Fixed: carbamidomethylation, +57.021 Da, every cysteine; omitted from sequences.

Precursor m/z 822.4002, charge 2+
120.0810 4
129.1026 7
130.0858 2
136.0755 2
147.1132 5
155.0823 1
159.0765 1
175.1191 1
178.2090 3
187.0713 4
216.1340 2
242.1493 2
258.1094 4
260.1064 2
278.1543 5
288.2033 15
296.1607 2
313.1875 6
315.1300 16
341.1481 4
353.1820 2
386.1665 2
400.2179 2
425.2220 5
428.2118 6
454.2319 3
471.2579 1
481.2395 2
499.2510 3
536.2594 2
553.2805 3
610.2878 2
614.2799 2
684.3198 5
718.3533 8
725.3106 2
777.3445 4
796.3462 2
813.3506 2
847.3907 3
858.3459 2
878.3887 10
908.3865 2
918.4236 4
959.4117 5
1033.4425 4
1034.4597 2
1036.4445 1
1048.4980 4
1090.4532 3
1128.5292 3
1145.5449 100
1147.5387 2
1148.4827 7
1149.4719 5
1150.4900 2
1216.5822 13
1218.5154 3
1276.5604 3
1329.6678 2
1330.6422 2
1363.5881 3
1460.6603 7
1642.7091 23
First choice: GEQLAPGICPSMDIR [99%]
Explained intensity: 56%; Cleavages seen: 9 of 14; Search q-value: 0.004; Cleavage: one end was not made by the enzyme; Stretches of unproven order: G1-E2, G7-I8, P10-D13
Peak assignments:
120.0810 4 ?
129.1026 7 ?
130.0858 2 ?
136.0755 2 ?
147.1132 5 ?
155.0823 1 internal-PG
159.0765 1 a2
175.1191 1 y1
178.2090 3 ?
187.0713 4 b2
216.1340 2 ?
242.1493 2 internal-QL
258.1094 4 internal-EQ
260.1064 2 ?
278.1543 5 ?
288.2033 15 y2
296.1607 2 ?
313.1875 6 internal-QLA
315.1300 16 b3
341.1481 4 ?
353.1820 2 ?
386.1665 2 ?
400.2179 2 a4
425.2220 5 ?
428.2118 6 b4
454.2319 3 ?
471.2579 1 a5
481.2395 2 b5-H2O
499.2510 3 b5
536.2594 2 ?
553.2805 3 ?
610.2878 2 ?
614.2799 2 ?
684.3198 5 ?
718.3533 8 y6
725.3106 2 ?
777.3445 4 ?
796.3462 2 ?
813.3506 2 ?
847.3907 3 ?
858.3459 2 ?
878.3887 10 y7
908.3865 2 ?
918.4236 4 ?
959.4117 5 ?
1033.4425 4 ?
1034.4597 2 ?
1036.4445 1 ?
1048.4980 4 y9
1090.4532 3 ?
1128.5292 3 ?
1145.5449 100 y10
1147.5387 2 ?
1148.4827 7 ?
1149.4719 5 ?
1150.4900 2 ?
1216.5822 13 y11
1218.5154 3 ?
1276.5604 3 ?
1329.6678 2 y12
1330.6422 2 ?
1363.5881 3 ?
1460.6603 7 ?
1642.7091 23 ?

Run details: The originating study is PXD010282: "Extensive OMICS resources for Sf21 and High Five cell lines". The study covers Spodoptera frugiperda and Trichoplusia ni. Sample conditions: strain: High Five; material: cells; extract: tryptic peptides, high pH reversed-phase prefractionated; method: MaxQuant Andromeda peak list, HCD FTMS. Proteolysis: trypsin. These are deconvoluted peaks, so an ion of higher charge, the precursor included, can appear at its 1+ m/z.